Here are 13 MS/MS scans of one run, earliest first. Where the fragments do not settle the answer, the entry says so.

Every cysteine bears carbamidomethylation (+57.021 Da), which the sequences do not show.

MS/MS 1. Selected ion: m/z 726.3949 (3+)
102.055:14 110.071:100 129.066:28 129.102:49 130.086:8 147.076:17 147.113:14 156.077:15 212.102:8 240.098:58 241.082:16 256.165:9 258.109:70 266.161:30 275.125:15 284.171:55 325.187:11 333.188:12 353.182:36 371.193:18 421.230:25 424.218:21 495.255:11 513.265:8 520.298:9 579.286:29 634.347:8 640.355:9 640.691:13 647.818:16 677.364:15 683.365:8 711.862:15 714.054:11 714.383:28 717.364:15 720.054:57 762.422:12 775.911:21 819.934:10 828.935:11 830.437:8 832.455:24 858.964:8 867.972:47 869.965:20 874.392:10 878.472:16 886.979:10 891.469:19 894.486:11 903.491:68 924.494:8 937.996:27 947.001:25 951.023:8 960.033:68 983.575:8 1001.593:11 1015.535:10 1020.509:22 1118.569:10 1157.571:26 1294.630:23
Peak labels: 147.113 is y(1) +K; 284.171 is y(2) +H; 421.230 is y(3) +H; 520.298 is y(4) +V; 762.422 is y(6) +EI; 891.469 is y(7) +E; 1020.509 is y(8) +E; 1157.571 is y(9) +H; 579.286 is y(9) 2+; 1294.630 is y(10) +H; 647.818 is y(10) 2+; 711.862 is y(11) 2+ +K; 775.911 is y(12) 2+ +K; 832.455 is y(13) 2+ +L; 867.972 is y(14) 2+ +A; 903.491 is y(15) 2+ +A; 960.033 is y(16) 2+ +L; 640.355 is y(16) 3+; 258.109 is b(2) +EQ; 371.193 is b(3) +L; 513.265 is b(5) +AA; 828.935 is b(14) 2+; 878.472 is b(15) 2+ +V; 947.001 is b(16) 2+ +H; 1015.535 is b(17) 2+ +H; 129.102 is y(1)-H2O; 130.086 is y(1)-NH3; 266.161 is y(2)-H2O; 858.964 is y(14)-H2O 2+; 894.486 is y(15)-H2O 2+; 951.023 is y(16)-H2O 2+; 240.098 is b(2)-H2O; 241.082 is b(2)-NH3; 353.182 is b(3)-H2O; 424.218 is b(4)-H2O; 495.255 is b(5)-H2O; 1001.593 is b(9)-H2O; 634.347 is b(11)-H2O 2+; 819.934 is b(14)-H2O 2+; 869.965 is b(15)-NH3 2+; 937.996 is b(16)-H2O 2+; 102.055 is a(1); 720.054 is precursor-H2O 3+; 256.165 is int. LAA; 275.125 is int. HH; 110.071 is H immonium; 640.691 is y(16) 3+ 13C
Assignment: EQLAALKKHHEEEIVHHK isolated at M+1 [0.99]

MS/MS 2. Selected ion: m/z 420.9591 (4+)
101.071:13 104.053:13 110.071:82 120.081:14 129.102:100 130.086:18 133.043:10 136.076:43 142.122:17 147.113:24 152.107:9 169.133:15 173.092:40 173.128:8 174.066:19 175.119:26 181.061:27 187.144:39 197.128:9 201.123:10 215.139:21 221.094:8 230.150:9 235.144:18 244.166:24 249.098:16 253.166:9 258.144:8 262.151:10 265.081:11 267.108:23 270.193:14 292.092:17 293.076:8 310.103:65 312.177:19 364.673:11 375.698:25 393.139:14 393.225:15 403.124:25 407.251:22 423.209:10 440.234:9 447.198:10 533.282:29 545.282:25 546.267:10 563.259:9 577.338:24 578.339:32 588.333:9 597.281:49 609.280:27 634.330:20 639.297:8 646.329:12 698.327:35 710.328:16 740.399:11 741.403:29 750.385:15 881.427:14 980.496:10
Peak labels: 147.113 is y(1) +K; 563.259 is y(4) +CQQ; 270.193 is b(2) +IR; 407.251 is b(3) +H; 750.385 is b(6) +LDD; 375.698 is b(6) 2+; 881.427 is b(7) +M; 980.496 is b(8) +V; 639.297 is b(10) 2+ +HC; 129.102 is y(1)-H2O; 130.086 is y(1)-NH3; 258.144 is y(2)-NH3; 253.166 is b(2)-NH3; 101.071 is Q immonium; 104.053 is M immonium; 110.071 is H immonium; 133.043 is C(cam) immonium
Assignment: IRHLDDMVHCQQK isolated at M+1 [0.99]

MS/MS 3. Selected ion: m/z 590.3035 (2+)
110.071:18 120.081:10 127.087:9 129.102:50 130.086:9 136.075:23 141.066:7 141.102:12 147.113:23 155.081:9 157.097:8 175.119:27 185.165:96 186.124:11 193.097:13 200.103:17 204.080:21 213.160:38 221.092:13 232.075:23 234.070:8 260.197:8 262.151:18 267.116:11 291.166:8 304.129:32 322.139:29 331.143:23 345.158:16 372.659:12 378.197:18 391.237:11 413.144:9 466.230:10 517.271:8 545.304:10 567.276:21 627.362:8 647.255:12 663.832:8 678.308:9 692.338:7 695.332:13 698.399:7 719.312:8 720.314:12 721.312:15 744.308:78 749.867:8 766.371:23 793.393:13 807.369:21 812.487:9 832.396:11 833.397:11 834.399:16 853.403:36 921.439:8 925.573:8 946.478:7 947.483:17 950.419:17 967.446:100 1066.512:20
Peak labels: 147.113 is y(1) +K; 466.230 is y(4) +GS(+27.99)F; 567.276 is y(5) +T; 695.332 is y(6) +Q; 766.371 is y(7) +A; 853.403 is y(8) +S; 967.446 is y(9) +N; 1066.512 is y(10) +V; 213.160 is b(2) +IV; 129.102 is y(1)-H2O; 130.086 is y(1)-NH3; 678.308 is y(6)-NH3; 950.419 is y(9)-NH3; 185.165 is a(2); 120.081 is F immonium
Assignment: IVNSAQTGS(+27.99)FK [0.85]; other [0.15]

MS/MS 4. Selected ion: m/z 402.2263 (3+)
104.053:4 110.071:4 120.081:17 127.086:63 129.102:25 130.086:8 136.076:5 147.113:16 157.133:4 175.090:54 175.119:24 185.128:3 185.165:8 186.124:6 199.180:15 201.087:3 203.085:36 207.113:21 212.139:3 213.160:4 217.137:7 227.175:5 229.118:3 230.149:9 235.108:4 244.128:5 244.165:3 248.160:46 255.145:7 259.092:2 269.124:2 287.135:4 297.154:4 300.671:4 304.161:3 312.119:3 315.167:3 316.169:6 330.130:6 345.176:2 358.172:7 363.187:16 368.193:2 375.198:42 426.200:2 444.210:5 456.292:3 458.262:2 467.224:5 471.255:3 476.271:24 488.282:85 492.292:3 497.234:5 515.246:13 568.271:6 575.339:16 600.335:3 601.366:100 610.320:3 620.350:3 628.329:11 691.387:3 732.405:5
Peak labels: 147.113 is y(1) +K; 248.160 is y(2) +T; 363.187 is y(3) +D; 476.271 is y(4) +L; 575.339 is y(5) +V; 186.124 is b(2) +GK; 315.167 is b(3) +E; 444.210 is b(4) +E; 515.246 is b(5) +A; 628.329 is b(6) +L; 129.102 is y(1)-H2O; 130.086 is y(1)-NH3; 230.149 is y(2)-H2O; 345.176 is y(3)-H2O; 458.262 is y(4)-H2O; 297.154 is b(3)-H2O; 426.200 is b(4)-H2O; 497.234 is b(5)-H2O; 610.320 is b(6)-H2O; 600.335 is a(6); 312.119 is int. EEA-H2O; 330.130 is int. EEA
Assignment: GKEEALVLDTK isolated at M+2 [0.99]

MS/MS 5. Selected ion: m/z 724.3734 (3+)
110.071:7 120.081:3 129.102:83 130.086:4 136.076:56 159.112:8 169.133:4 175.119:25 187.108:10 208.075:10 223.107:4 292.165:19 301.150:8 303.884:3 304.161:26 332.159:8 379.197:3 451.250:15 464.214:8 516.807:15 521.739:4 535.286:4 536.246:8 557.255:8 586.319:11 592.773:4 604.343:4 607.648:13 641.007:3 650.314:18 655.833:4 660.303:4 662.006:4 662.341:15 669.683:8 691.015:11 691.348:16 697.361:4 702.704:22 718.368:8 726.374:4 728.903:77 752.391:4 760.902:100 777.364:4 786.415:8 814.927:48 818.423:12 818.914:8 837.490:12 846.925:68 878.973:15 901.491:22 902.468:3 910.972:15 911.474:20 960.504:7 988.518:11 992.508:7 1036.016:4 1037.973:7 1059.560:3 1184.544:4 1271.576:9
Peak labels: 175.119 is y(1) +R; 304.161 is y(2) +E; 655.833 is y(10) 2+; 760.902 is y(12) 2+ +PI; 818.423 is y(13) 2+ +D; 846.925 is y(14) 2+ +G; 910.972 is y(15) 2+ +K; 607.648 is y(15) 3+; 992.508 is y(16) 2+ +Y; 662.006 is y(16) 3+; 1036.016 is y(17) 2+ +S; 691.015 is y(17) 3+; 187.108 is b(2) +VS; 535.286 is b(5) +YKG; 650.314 is b(6) +D; 726.374 is y(6)-CH4SO; 728.903 is y(12)-CH4SO 2+; 752.391 is y(12)-NH3 2+; 786.415 is y(13)-CH4SO 2+; 814.927 is y(14)-CH4SO 2+; 878.973 is y(15)-CH4SO 2+; 902.468 is y(15)-NH3 2+; 960.504 is y(16)-CH4SO 2+; 332.159 is b(3)-H2O; 159.112 is a(2); 702.704 is precursor-CH4SO 3+; 718.368 is precursor-NH3 3+; 292.165 is int. YK; 301.150 is int. KGD; 379.197 is int. SYK; 464.214 is int. YKGD; 110.071 is H immonium; 136.076 is Y immonium; 662.341 is y(16) 3+ 13C; 691.348 is y(17) 3+ 13C; 911.474 is y(15) 2+ 13C
Assignment: VSYKGDPIVQHRPM(+15.99)LEER isolated at M+1 [0.90]

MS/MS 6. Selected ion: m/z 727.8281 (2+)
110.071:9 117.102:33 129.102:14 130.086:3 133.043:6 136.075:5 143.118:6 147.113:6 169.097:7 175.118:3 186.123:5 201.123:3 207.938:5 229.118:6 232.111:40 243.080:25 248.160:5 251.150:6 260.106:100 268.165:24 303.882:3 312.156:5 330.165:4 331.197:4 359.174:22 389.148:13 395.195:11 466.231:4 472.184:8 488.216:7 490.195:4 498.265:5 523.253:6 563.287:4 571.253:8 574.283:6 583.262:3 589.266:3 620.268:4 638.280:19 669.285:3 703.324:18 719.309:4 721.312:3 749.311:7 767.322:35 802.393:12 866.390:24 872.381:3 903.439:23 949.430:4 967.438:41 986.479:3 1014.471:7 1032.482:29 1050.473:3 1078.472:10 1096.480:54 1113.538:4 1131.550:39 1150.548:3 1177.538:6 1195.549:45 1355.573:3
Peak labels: 147.113 is y(1) +K; 248.160 is y(2) +T; 395.195 is y(3) +M(+15.99); 466.231 is y(4) +A; 523.253 is y(5) +G; 638.280 is y(6) +S(+27.99); 767.322 is y(7) +E; 866.390 is y(8) +V; 967.438 is y(9) +T; 1096.480 is y(10) +E; 1195.549 is y(11) +V; 1355.573 is y(12) +C; 260.106 is b(2) +VC; 359.174 is b(3) +V; 488.216 is b(4) +E; 589.266 is b(5) +T; 129.102 is y(1)-H2O; 130.086 is y(1)-NH3; 331.197 is y(3)-CH4SO; 574.283 is y(6)-CH4SO; 620.268 is y(6)-H2O; 703.324 is y(7)-CH4SO; 749.311 is y(7)-H2O; 802.393 is y(8)-CH4SO; 903.439 is y(9)-CH4SO; 949.430 is y(9)-H2O; 1032.482 is y(10)-CH4SO; 1078.472 is y(10)-H2O; 1131.550 is y(11)-CH4SO; 1177.538 is y(11)-H2O; 669.285 is y(12)-H2O 2+; 571.253 is b(5)-H2O; 232.111 is a(2); 719.309 is precursor-NH3 2+; 201.123 is int. TV; 229.118 is int. VE; 312.156 is int. VET-H2O; 330.165 is int. VET; 389.148 is int. CVE; 490.195 is int. CVET; 133.043 is C(cam) immonium
Assignment: VCVETVES(+27.99)GAM(+15.99)TK [0.90]

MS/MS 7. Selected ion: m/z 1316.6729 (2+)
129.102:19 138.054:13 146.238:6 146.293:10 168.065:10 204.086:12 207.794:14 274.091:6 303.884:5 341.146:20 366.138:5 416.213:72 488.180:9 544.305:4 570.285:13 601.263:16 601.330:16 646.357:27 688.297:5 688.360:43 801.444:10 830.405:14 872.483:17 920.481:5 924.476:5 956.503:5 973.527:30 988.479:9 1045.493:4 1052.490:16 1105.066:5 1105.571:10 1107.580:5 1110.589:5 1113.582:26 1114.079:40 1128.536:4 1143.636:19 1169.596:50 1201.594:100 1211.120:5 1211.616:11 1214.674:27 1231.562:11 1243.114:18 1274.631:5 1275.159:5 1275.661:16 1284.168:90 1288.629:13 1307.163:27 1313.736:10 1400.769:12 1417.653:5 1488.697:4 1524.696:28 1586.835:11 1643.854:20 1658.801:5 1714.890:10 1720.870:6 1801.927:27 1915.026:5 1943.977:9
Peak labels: 416.213 is y(4); 544.305 is y(5) +K; 601.330 is y(6) +G; 688.360 is y(7) +S; 801.444 is y(8) +I; 872.483 is y(9) +A; 973.527 is y(10) +T; 1143.636 is y(12) +GI; 1214.674 is y(13) +A; 1313.736 is y(14) +V; 1400.769 is y(15) +S; 1586.835 is y(17) +GE; 1643.854 is y(18) +G; 1714.890 is y(19) +A; 1801.927 is y(20) +S; 1915.026 is y(21) +I; 1201.594 is y(25) 2+; 570.285 is b(5); 830.405 is b(7) +M(+15.99)I; 988.479 is b(9) +SA; 1045.493 is b(10) +G; 1231.562 is b(12) +GE; 1417.653 is b(14) +SV; 1488.697 is b(15) +A; 1658.801 is b(17) +GI; 1943.977 is b(20) +TAI; 1243.114 is b(26) 2+; 129.102 is y(1)-H2O; 956.503 is y(10)-NH3; 1169.596 is y(25)-CH4SO 2+; 924.476 is b(9)-CH4SO; 1284.168 is precursor-CH4SO 2+; 1307.163 is precursor-H2O 2+; 341.146 is int. PQD; 488.180 is int. PQDM(+15.99); 601.263 is int. PQDM(+15.99)I; 688.297 is int. PQDM(+15.99)IS
Assignment: TKPQDM(+15.99)ISAGGESVAGITAISGKPGDK isolated at M+1 [0.99]

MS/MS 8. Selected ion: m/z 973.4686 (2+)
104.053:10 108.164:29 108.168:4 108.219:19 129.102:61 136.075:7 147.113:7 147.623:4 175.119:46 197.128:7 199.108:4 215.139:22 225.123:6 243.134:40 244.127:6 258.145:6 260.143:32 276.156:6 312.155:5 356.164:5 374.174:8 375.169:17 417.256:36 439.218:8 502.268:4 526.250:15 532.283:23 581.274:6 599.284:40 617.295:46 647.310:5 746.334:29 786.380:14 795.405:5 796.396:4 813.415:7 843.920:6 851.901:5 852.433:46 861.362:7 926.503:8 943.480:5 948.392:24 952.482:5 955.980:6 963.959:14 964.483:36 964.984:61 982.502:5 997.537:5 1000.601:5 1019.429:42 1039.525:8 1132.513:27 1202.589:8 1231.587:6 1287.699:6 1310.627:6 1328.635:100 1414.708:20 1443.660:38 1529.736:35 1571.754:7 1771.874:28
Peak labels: 147.113 is y(1) +K; 276.156 is y(2) +E; 439.218 is y(3) +Y; 526.250 is y(4) +S; 746.334 is y(6) +GY; 861.362 is y(7) +D; 948.392 is y(8) +S; 1019.429 is y(9) +A; 1132.513 is y(10) +I; 1231.587 is y(11) +V; 1328.635 is y(12) +P; 1443.660 is y(13) +D; 1571.754 is y(14) +K; 786.380 is y(14) 2+; 851.901 is y(15) 2+ +M; 243.134 is b(2) +EL; 374.174 is b(3) +M; 502.268 is b(4) +K; 617.295 is b(5) +D; 813.415 is b(7) +PV; 926.503 is b(8) +I; 997.537 is b(9) +A; 129.102 is y(1)-H2O; 258.145 is y(2)-H2O; 1310.627 is y(12)-H2O; 225.123 is b(2)-H2O; 356.164 is b(3)-H2O; 599.284 is b(5)-H2O; 795.405 is b(7)-H2O; 796.396 is b(7)-NH3; 215.139 is a(2); 963.959 is precursor-H2O 2+; 197.128 is int. PV; 244.127 is int. KD; 260.143 is int. MK; 312.155 is int. DPV; 375.169 is int. MKD; 104.053 is M immonium; 136.075 is Y immonium
Assignment: ELMKDPVIASDGYSYEK isolated at M+1 [0.99]

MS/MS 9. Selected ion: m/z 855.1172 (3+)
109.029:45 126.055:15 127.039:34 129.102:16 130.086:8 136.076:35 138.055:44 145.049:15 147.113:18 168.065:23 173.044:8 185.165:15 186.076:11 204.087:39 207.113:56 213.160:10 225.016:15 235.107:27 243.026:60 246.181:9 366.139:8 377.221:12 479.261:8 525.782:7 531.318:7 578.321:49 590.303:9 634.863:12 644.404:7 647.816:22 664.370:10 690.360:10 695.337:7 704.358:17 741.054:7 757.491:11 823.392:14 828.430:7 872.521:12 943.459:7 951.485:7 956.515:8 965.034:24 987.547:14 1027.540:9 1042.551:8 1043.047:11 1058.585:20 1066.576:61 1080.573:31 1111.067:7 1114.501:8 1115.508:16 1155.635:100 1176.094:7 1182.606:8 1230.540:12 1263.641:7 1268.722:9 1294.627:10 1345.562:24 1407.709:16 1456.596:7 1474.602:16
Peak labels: 147.113 is y(1) +K; 644.404 is y(5); 757.491 is y(6) +I; 872.521 is y(7) +D; 987.547 is y(8) +D; 1058.585 is y(9) +A; 1155.635 is y(10) +P; 578.321 is y(10) 2+; 1268.722 is y(11) +L; 634.863 is y(11) 2+; 1042.551 is y(18) 2+; 1111.067 is y(19) 2+ +H; 741.054 is y(19) 3+; 213.160 is b(2) +LV; 479.261 is b(4) +EH; 695.337 is b(6) +SE; 823.392 is b(7) +Q; 951.485 is b(8) +K; 525.782 is b(9) 2+ +V; 590.303 is b(10) 2+ +E; 1294.627 is b(11) +D; 647.816 is b(11) 2+; 1407.709 is b(12) +L; 704.358 is b(12) 2+; 129.102 is y(1)-H2O; 130.086 is y(1)-NH3; 185.165 is a(2); 1043.047 is y(18) 2+ 13C
Assignment: LVEHSEQKVEDLPADDILRVEK isolated at M+1 [0.99]

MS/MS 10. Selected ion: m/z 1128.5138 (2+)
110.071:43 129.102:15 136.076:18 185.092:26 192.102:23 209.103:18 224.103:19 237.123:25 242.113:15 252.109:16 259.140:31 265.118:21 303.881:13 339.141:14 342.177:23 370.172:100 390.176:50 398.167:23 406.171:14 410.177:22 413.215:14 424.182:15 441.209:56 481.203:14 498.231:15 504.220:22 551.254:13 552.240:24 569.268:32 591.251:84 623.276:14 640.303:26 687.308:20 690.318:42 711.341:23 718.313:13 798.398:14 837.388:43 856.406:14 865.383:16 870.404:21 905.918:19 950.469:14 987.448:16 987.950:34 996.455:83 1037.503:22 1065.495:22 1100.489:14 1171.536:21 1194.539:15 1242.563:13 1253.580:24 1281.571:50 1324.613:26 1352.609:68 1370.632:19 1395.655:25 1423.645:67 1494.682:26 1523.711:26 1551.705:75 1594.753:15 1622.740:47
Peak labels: 390.176 is y(3) +HAY; 504.220 is y(4) +N; 591.251 is y(5) +S; 690.318 is y(6) +V; 837.388 is y(7) +F; 950.469 is y(8) +L; 1065.495 is y(9) +S(+27.99); 1194.539 is y(10) +E; 1281.571 is y(11) +S; 1352.609 is y(12) +A; 1423.645 is y(13) +A; 1494.682 is y(14) +A; 1551.705 is y(15) +G; 1622.740 is y(16) +A; 996.455 is y(20) 2+; 265.118 is b(2) +YT; 987.448 is y(20)-H2O 2+; 987.950 is y(20)-NH3 2+; 687.308 is b(7)-H2O; 237.123 is a(2); 185.092 is int. PS; 209.103 is int. HA; 224.103 is int. PSG-H2O; 242.113 is int. PSG; 252.109 is int. NH; 339.141 is int. SNH; 370.172 is int. PSGQ; 410.177 is int. SNHA; 441.209 is int. PSGQA; 498.231 is int. PSGQAG; 110.071 is H immonium; 136.076 is Y immonium
Assignment: YTPSGQAGAAASES(+27.99)LFVSNHAY [0.80]; YTPSGQAGAAAS(+27.99)ESLFVSNHAY [0.05]; other [0.15]

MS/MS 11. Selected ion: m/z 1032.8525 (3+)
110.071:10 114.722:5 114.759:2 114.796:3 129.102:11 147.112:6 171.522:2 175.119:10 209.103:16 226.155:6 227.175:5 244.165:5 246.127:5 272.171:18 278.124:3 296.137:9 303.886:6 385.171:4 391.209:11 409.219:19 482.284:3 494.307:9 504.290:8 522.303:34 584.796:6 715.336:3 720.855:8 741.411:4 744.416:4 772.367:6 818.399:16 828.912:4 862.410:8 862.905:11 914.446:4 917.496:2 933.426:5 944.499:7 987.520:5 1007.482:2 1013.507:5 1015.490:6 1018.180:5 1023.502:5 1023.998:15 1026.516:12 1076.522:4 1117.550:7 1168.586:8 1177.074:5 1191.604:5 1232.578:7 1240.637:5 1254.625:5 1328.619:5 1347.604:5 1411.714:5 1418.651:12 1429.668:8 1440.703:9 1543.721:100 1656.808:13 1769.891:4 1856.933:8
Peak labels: 175.119 is y(1) +R; 482.284 is y(4) +GHL; 744.416 is y(6) +YV; 944.499 is y(8) +AE; 1168.586 is y(10) +HS; 584.796 is y(10) 2+; 1328.619 is y(11) +C; 1429.668 is y(12) +T; 715.336 is y(12) 2+; 1411.714 is y(25) 2+; 1240.637 is b(11); 1440.703 is b(13) +AE; 720.855 is b(13) 2+; 1076.522 is b(19) 2+; 1013.507 is y(9)-H2O; 246.127 is a(2); 1026.516 is precursor-H2O 3+; 278.124 is int. HSA-H2O; 296.137 is int. HSA; 110.071 is H immonium
Assignment: CLTLTPRPATEAELLTCHSAEYVGHLR isolated at M+1 [0.90]

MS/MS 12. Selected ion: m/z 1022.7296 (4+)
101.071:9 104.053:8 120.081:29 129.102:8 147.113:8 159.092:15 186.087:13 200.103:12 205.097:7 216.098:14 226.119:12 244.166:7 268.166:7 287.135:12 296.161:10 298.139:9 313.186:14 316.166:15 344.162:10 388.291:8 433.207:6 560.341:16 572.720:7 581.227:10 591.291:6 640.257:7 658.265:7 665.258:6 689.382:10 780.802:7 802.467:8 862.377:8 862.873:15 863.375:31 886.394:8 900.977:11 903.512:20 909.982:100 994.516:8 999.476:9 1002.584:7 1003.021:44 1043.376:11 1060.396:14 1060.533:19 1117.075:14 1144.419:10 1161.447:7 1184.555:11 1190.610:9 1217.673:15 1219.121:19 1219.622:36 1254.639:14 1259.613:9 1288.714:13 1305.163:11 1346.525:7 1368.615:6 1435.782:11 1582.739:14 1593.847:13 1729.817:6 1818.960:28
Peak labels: 147.113 is y(1) +K; 388.291 is y(3) +KL; 560.341 is y(5) +GD; 689.382 is y(6) +E; 802.467 is y(7) +L; 903.512 is y(8) +T; 1002.584 is y(9) +V; 1217.673 is y(11) +SQ; 1288.714 is y(12) +A; 1435.782 is y(13) +F; 1593.847 is y(15) +GT; 1818.960 is y(17) +PQ; 909.982 is y(17) 2+; 1003.021 is y(18) 2+ +W; 1060.533 is y(19) 2+ +D; 1117.075 is y(20) 2+ +L; 1190.610 is y(21) 2+ +F; 1219.121 is y(22) 2+ +G; 1254.639 is y(23) 2+ +A; 1305.163 is y(24) 2+ +T; 200.103 is b(2) +QA; 313.186 is b(3) +I; 658.265 is b(6) +DDD; 1060.396 is b(9) +CNQ; 1161.447 is b(10) +T; 1346.525 is b(12) +GQ; 129.102 is y(1)-H2O; 900.977 is y(17)-H2O 2+; 994.516 is y(18)-NH3 2+; 296.161 is b(3)-NH3; 640.257 is b(6)-H2O; 1043.376 is b(9)-NH3; 1144.419 is b(10)-NH3; 101.071 is a(1); 186.087 is int. GQ; 205.097 is int. GF; 216.098 is int. SQ; 226.119 is int. PQ; 287.135 is int. QTG; 433.207 is int. GFLD; 104.053 is M immonium; 120.081 is F immonium; 159.092 is W immonium; 1219.622 is y(22) 2+ 13C
Assignment: QAIDDDCNQTGQMTAGFLDWPQGTFASQVTLEGDKLK isolated at M+2 [0.99]

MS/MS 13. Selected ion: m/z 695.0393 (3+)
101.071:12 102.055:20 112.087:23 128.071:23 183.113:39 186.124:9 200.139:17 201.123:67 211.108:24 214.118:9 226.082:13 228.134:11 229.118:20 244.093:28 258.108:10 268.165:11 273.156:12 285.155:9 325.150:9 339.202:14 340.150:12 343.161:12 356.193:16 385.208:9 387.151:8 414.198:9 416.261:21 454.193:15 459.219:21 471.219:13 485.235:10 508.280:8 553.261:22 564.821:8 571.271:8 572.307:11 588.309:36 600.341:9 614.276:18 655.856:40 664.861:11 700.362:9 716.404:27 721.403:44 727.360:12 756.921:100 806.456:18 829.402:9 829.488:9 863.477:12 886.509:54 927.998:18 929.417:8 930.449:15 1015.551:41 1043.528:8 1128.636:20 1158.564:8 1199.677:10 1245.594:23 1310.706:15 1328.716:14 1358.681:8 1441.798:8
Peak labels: 416.261 is y(4); 588.309 is y(6) +GD; 716.404 is y(7) +K; 829.488 is y(8) +L; 886.509 is y(9) +G; 1015.551 is y(10) +E; 508.280 is y(10) 2+; 1128.636 is y(11) +L; 564.821 is y(11) 2+; 1199.677 is y(12) +A; 600.341 is y(12) 2+; 1328.716 is y(13) +T(+27.99); 664.861 is y(13) 2+; 1441.798 is y(14) +I; 721.403 is y(14) 2+; 756.921 is y(15) 2+ +A; 806.456 is y(16) 2+ +V; 863.477 is y(17) 2+ +N; 927.998 is y(18) 2+ +E; 229.118 is b(2) +EV; 571.271 is b(5) +ENV; 1310.706 is y(13)-H2O; 655.856 is y(13)-H2O 2+; 211.108 is b(2)-H2O; 340.150 is b(3)-H2O; 454.193 is b(4)-H2O; 553.261 is b(5)-H2O; 102.055 is a(1); 201.123 is a(2); 186.124 is int. KG; 214.118 is int. NV; 226.082 is int. EN-H2O; 244.093 is int. EN; 285.155 is int. NVA; 325.150 is int. VEN-H2O; 343.161 is int. VEN; 385.208 is int. AIT(+27.99)A; 414.198 is int. ENVA; 112.087 is R-NH3 immonium
Assignment: EVENVAIT(+27.99)ALEGLKGDLAGR [0.90]

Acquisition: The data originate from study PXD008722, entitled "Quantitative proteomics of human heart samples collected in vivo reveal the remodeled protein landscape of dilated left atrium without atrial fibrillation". This one is from Homo sapiens. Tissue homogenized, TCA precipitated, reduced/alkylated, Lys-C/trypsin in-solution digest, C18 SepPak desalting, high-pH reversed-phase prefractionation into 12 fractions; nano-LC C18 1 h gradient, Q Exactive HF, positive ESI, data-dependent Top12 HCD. The sample: material: right atrium biopsy; clinical group: mitral valve regurgitation; fraction: 1. Protease used: trypsin. Method used for fragmentation: HCD.